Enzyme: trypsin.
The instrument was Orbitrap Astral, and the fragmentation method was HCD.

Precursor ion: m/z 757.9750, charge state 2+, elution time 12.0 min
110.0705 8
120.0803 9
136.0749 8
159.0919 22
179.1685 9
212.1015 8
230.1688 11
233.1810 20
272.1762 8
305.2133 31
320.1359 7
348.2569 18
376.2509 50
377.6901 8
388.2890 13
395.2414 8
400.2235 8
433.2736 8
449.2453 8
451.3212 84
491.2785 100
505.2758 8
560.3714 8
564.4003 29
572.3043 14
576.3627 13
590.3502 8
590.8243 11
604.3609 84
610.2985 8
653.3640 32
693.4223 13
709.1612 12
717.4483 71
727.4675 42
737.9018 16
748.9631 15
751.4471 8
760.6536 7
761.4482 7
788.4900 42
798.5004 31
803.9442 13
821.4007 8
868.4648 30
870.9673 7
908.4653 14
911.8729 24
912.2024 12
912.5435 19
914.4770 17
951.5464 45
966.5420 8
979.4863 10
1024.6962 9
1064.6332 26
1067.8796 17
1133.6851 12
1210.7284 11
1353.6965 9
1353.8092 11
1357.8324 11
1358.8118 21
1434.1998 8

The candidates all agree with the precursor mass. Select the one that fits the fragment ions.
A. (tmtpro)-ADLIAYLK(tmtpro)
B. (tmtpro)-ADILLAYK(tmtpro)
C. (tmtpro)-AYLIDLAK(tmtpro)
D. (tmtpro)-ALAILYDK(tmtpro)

Answer: A ((tmtpro)-ADLIAYLK(tmtpro)). Looking at matched b and y ions, we get 11 for A, 7 for B, 3 for C and 4 for D.

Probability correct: 99%
What each peak is: 451.32 -> y1; 564.40 -> y2; 727.47 -> y3; 798.50 -> y4; 376.25 -> b1; 491.28 -> b2; 604.36 -> b3; 717.45 -> b4; 788.49 -> b5; 951.55 -> b6; 1064.63 -> b7; 348.26 -> a1; 576.36 -> a3; 748.96 -> precursor-H2O 2+; 136.07 -> immonium Y; 305.21 -> intact tag